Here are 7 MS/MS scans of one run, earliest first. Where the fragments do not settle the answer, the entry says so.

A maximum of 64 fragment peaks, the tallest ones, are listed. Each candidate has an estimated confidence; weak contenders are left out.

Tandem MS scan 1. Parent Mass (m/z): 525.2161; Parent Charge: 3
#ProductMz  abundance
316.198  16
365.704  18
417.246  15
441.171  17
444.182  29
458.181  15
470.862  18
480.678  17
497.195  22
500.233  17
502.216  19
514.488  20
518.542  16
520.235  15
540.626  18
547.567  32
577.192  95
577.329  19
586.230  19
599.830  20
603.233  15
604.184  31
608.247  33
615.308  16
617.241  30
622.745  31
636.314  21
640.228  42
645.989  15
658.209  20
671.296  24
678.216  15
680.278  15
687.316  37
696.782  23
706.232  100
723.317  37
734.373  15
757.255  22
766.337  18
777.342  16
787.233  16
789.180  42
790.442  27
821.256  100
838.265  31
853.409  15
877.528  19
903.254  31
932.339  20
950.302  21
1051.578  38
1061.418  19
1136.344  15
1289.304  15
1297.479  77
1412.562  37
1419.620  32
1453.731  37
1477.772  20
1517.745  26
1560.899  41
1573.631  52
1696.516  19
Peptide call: none found

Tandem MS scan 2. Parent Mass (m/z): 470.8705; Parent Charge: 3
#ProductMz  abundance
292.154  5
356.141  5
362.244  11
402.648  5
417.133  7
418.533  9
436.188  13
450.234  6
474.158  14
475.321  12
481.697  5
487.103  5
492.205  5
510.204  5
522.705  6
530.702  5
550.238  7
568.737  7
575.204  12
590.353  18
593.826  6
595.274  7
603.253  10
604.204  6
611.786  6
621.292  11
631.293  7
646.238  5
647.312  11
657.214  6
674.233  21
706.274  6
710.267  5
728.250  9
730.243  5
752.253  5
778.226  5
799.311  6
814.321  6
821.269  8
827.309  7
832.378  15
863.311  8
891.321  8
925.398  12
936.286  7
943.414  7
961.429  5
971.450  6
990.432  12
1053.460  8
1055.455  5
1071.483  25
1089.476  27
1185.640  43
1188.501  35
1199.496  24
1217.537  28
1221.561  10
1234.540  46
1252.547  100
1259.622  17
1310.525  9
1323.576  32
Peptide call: unassigned

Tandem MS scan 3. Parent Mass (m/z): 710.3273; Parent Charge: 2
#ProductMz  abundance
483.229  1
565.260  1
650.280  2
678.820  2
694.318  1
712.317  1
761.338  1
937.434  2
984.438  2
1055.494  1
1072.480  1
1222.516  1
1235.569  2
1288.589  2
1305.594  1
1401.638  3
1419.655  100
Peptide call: NRPDSGVEEAW(+31.99)K (outside chance)
Identified fragments: 565.260 [y4] | 694.318 [y5] | 937.434 [y8] | 1305.594 [y11] | 483.229 [b4] | 984.438 [b9] | 1055.494 [b10] | 1288.589 [y11-NH3] | 1419.655 [p]

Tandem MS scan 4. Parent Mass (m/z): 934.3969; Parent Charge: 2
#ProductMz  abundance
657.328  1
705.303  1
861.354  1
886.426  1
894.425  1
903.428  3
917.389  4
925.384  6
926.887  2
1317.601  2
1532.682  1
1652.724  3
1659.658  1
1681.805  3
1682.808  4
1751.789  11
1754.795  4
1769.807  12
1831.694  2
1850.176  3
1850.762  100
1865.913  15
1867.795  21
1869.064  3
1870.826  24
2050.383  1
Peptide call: QSPAS(+79.97)PERDYSPYYK (outside chance); alternatively QS(+79.97)PASPERDYSPYYK (outside chance)
Identified fragments for the leading candidate: 657.328 [y5] | 1317.601 [y10] | 1652.724 [y13] | 861.354 [b14 2+] | 917.389 [y7-H2O] | 925.384 [p-H2O 2+] | 1867.795 [p]

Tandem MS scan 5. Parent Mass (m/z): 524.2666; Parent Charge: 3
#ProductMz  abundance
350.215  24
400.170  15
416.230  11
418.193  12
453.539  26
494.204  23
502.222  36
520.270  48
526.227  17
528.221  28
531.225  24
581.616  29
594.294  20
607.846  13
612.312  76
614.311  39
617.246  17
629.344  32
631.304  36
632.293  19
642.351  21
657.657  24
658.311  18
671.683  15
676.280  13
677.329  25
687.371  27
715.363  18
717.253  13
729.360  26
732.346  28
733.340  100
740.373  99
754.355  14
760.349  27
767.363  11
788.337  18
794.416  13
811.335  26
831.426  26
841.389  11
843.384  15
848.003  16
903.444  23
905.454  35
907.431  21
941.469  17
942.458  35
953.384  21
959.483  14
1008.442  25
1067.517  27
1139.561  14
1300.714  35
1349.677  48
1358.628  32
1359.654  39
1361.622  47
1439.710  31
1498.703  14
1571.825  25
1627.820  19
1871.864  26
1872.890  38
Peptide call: VLHFDQVT(-18.01)ENTTGK (uncertain); alternatively VLHFDQVTE(-18.01)NTTGK (outside chance)
Identified fragments for the leading candidate: 520.270 [y5] | 732.346 [y7] | 831.426 [y8] | 959.483 [y9] | 1358.628 [y12] | 350.215 [b3] | 612.312 [b5] | 740.373 [b6] | 631.304 [y6-H2O] | 632.293 [y6-NH3] | 941.469 [y9-H2O] | 942.458 [y9-NH3] | 594.294 [b5-H2O] | 905.454 [b8-NH3] | 528.221 [HFDQ internal]

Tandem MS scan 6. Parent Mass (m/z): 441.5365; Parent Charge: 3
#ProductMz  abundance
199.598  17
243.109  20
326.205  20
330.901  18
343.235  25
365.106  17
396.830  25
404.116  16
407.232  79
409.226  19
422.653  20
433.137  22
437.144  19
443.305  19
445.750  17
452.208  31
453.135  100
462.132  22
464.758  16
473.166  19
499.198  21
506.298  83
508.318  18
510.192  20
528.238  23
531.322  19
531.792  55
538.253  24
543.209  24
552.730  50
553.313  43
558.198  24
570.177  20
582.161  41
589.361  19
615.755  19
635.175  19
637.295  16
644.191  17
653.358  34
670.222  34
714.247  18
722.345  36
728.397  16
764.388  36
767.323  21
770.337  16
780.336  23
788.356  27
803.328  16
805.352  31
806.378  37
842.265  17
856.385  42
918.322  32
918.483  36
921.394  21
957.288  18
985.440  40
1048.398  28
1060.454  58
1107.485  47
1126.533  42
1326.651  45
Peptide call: TTAENEFVM(+15.99)LK + an aluminium ion in place of three protons (+23.958 Da) (site open) (uncertain)
Identified fragments: 407.232 [y3] | 506.298 [y4] | 653.358 [y5] | 806.378 [y6] | 670.222 [b6] | 343.235 [y3-CH4SO] | 788.356 [y6-H2O]

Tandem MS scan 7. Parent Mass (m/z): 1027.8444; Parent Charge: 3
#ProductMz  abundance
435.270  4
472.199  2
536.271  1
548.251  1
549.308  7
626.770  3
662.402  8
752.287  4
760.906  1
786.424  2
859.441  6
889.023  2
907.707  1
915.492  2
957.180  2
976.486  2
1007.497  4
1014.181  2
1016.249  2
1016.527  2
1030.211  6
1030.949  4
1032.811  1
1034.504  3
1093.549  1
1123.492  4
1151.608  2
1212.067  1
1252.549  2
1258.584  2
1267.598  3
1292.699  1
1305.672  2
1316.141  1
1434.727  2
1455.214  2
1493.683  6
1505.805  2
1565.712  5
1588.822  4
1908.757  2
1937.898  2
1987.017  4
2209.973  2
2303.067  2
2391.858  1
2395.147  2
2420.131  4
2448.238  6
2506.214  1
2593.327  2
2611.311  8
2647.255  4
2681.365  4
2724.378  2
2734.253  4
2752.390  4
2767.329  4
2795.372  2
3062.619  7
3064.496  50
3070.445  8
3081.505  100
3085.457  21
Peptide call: DVDAAYM(+15.99)NKVELQAKADT(-18.01)LTDEINFLR (outside chance); alternatively DVDAAYM(+15.99)NKVELQAKAD(-18.01)TLTDEINFLR (outside chance)
Identified fragments for the leading candidate: 435.270 [y3] | 549.308 [y4] | 662.402 [y5] | 1007.497 [y8] | 1588.822 [y14] | 915.492 [y16 2+] | 1305.672 [y22 2+] | 2681.365 [y23] | 2752.390 [y24] | 472.199 [b5] | 1123.492 [b10] | 1252.549 [b11] | 626.770 [b11 2+] | 1493.683 [b13] | 2420.131 [b22] | 2647.255 [b24] | 2593.327 [y22-NH3] | 1258.584 [b23-NH3 2+] | 3081.505 [p]

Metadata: This one is from Homo sapiens. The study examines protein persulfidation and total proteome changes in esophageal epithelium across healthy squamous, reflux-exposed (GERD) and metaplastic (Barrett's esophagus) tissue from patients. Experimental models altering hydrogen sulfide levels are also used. Biopsies lysed in HEN buffer with NBF-Cl; persulfidated proteins enriched (dimedone-based switch) or total proteome after methanol/chloroform precipitation; trypsin digestion, HLB desalting; nanoLC C18 gradient, timsTOF Pro 2 PASEF DDA; PEAKS Online. Recorded for this sample: material: esophageal biopsy. Protease used: trypsin. The measurements were made on timsTOF Pro 2.